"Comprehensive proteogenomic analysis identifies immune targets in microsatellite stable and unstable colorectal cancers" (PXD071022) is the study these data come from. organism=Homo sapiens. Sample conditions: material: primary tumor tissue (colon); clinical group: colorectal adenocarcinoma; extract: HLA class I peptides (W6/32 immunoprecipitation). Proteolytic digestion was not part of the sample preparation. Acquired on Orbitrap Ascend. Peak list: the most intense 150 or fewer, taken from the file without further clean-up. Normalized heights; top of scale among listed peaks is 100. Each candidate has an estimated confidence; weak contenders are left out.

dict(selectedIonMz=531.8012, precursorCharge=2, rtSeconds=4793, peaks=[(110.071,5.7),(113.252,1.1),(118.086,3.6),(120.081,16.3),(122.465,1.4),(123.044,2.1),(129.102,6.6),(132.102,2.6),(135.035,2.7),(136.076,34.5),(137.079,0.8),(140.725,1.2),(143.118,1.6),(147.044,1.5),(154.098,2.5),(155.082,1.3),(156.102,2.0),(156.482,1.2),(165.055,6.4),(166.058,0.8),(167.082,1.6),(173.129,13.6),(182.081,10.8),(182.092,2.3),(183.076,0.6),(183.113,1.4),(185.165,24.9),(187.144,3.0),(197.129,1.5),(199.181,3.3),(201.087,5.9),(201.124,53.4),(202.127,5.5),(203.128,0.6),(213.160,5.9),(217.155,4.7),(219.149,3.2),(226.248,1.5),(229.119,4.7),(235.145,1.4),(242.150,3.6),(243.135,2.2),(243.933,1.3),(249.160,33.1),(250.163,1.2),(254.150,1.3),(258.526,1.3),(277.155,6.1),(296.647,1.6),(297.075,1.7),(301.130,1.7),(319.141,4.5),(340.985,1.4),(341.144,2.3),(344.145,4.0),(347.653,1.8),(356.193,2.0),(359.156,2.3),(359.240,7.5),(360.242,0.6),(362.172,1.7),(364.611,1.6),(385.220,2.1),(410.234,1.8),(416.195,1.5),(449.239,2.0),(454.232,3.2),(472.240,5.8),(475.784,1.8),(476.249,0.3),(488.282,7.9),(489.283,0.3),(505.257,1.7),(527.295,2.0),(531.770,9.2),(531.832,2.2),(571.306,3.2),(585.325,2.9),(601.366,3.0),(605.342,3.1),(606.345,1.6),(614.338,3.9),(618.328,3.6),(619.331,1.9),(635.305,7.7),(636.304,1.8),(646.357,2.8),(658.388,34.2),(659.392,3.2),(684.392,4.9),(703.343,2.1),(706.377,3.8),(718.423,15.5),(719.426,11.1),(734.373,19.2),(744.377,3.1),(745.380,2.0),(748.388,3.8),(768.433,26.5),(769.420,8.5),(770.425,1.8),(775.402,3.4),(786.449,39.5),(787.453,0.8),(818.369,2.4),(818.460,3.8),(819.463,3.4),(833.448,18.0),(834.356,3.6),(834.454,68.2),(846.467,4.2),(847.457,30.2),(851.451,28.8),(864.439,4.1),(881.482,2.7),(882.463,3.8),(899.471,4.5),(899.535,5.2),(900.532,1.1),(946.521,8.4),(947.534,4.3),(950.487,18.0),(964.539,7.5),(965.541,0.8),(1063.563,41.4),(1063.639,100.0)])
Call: YLQGLEARL
Posterior probability: 99%
Modifications: none
Chemical formula: C48H79N13O14
Protein: Cyclic AMP-dependent transcription factor ATF-6 beta (ATF6B, Q99941)
Protein positions: 349-357
Protein's organism: Homo sapiens
Measured neutral mass: 1061.588 Da
Stretches of unproven order: none
Peak labels:
132.10: y1
136.08: imm Y
137.08: imm Y iso1
249.16: a2
250.16: a2 iso1
277.16: b2
359.24: y3
360.24: y3 iso1
385.22: y7-NH3²⁺
488.28: y4
489.28: y4 iso1
601.37: y5
658.39: y6
659.39: y6 iso1
768.43: y7-H2O
769.42: y7-NH3
770.43: y7-NH3 iso1
775.40: b7
786.45: y7
787.45: y7 iso1
899.54: y8
900.53: y8 iso1
Probably mixed in: VLDDKLYVV [z=2] - y1 118.09, b2 213.16, y2 217.16, b5 571.31, b6 684.39, b7 847.46, y7 851.45, b8 946.52, y8 964.54